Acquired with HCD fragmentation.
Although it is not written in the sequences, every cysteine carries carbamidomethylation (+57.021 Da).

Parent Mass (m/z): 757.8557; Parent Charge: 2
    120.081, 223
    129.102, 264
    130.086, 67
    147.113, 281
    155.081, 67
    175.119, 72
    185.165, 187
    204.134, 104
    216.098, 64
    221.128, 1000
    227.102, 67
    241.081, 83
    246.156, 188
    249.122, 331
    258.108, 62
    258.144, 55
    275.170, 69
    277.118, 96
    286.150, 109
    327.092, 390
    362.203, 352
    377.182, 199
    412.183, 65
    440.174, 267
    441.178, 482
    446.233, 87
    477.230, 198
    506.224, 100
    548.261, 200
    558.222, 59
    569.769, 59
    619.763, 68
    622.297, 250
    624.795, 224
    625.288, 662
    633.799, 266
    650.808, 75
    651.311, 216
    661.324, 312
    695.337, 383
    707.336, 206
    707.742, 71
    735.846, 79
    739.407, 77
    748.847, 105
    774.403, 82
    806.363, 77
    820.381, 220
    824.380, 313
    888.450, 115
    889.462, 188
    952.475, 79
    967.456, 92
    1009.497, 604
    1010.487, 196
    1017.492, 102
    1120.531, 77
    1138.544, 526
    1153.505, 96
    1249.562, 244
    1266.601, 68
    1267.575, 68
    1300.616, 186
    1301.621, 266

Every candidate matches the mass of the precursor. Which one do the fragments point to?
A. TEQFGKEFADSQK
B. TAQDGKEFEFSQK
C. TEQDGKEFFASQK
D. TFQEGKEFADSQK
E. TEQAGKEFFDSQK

It's D: TFQEGKEFADSQK.

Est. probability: 99%
Labelled peaks: 221.13 is a2 | 625.29 is y11-NH3++ | 1009.50 is y9 | 1138.54 is y10 | 695.34 is y6 | 362.20 is y3 | 249.12 is b2 | 824.38 is y7 | 147.11 is y1 | 633.80 is y11++ | 129.10 is y1-H2O | 1249.56 is y11-NH3 | 624.80 is y11-H2O++ | 120.08 is imm(F) | 820.38 is b7 | 707.34 is y12++ | 548.26 is y5 | 377.18 is b3 | 477.23 is y4 | 748.85 is parent-H2O++ | 506.22 is b4 | 277.12 is internal EF | 1153.51 is b10 | 967.46 is b8 | 952.48 is y8 | 806.36 is y7-H2O | 1120.53 is y10-H2O | 275.17 is y2 | 1266.60 is y11 | 130.09 is y1-NH3 | 216.10 is internal SQ | 258.11 is internal QE | 569.77 is y10++ | 258.14 is y2-NH3